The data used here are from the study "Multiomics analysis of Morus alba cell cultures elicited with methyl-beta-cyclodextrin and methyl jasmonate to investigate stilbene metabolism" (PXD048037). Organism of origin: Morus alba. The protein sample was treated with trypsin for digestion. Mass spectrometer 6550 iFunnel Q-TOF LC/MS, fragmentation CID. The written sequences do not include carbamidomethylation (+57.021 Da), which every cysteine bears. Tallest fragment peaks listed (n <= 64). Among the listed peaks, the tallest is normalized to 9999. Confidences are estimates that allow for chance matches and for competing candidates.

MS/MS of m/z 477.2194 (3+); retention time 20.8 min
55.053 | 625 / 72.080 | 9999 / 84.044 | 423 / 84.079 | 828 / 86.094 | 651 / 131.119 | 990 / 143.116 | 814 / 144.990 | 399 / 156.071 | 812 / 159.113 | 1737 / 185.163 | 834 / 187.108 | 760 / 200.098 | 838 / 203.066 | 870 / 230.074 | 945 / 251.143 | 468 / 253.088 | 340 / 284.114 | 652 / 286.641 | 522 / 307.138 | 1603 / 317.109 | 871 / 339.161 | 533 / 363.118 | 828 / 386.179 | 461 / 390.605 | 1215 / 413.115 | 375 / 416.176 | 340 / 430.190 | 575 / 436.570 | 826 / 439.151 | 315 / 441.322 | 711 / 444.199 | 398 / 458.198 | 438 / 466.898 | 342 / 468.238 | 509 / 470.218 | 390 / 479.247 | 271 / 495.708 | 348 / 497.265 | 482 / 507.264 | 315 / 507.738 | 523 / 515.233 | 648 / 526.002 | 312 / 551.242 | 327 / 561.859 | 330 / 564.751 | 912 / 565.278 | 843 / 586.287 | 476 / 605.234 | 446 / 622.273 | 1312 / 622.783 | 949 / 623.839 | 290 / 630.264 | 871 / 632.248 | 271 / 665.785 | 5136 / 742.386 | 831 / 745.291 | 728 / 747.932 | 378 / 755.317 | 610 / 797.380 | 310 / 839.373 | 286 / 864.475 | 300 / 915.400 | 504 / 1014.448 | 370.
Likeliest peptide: VSDNVGLDADHCK
Confidence: 99%
Not ruled out: none close
PTMs: only the fixed ones
Molecular formula: C57H92N18O23S
Monoisotopic mass: 1428.6303 Da
Precursor mass error: +4.2 ppm
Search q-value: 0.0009
Protein: S-adenosylmethionine synthase (L484_025140, W9RAW2)
Termini: one end was not made by the enzyme
Peak identities:
55.053 | 625 <?> / 72.080 | 9999 <imm(V)> / 84.044 | 423 <?> / 84.079 | 828 <?> / 86.094 | 651 <imm(L/I)> / 131.119 | 990 <?> / 143.116 | 814 <?> / 144.990 | 399 <?> / 156.071 | 812 <?> / 159.113 | 1737 <a2> / 185.163 | 834 <?> / 187.108 | 760 <b2> / 200.098 | 838 <?> / 203.066 | 870 <internal-SD> / 230.074 | 945 <?> / 251.143 | 468 <?> / 253.088 | 340 <?> / 284.114 | 652 <?> / 286.641 | 522 <?> / 307.138 | 1603 <y2> / 317.109 | 871 <internal-SDN> / 339.161 | 533 <?> / 363.118 | 828 <?> / 386.179 | 461 <?> / 390.605 | 1215 <?> / 413.115 | 375 <?> / 416.176 | 340 <b4> / 430.190 | 575 <?> / 436.570 | 826 <?> / 439.151 | 315 <?> / 441.322 | 711 <?> / 444.199 | 398 <y3> / 458.198 | 438 <y8²⁺> / 466.898 | 342 <?> / 468.238 | 509 <?> / 470.218 | 390 <?> / 479.247 | 271 <?> / 495.708 | 348 <?> / 497.265 | 482 <?> / 507.264 | 315 <?> / 507.738 | 523 <y9²⁺> / 515.233 | 648 <?> / 526.002 | 312 <?> / 551.242 | 327 <?> / 561.859 | 330 <?> / 564.751 | 912 <y10²⁺> / 565.278 | 843 <?> / 586.287 | 476 <?> / 605.234 | 446 <?> / 622.273 | 1312 <y11²⁺> / 622.783 | 949 <?> / 623.839 | 290 <?> / 630.264 | 871 <y5> / 632.248 | 271 <?> / 665.785 | 5136 <y12²⁺> / 742.386 | 831 <?> / 745.291 | 728 <y6> / 747.932 | 378 <?> / 755.317 | 610 <?> / 797.380 | 310 <?> / 839.373 | 286 <?> / 864.475 | 300 <?> / 915.400 | 504 <y8> / 1014.448 | 370 <y9>.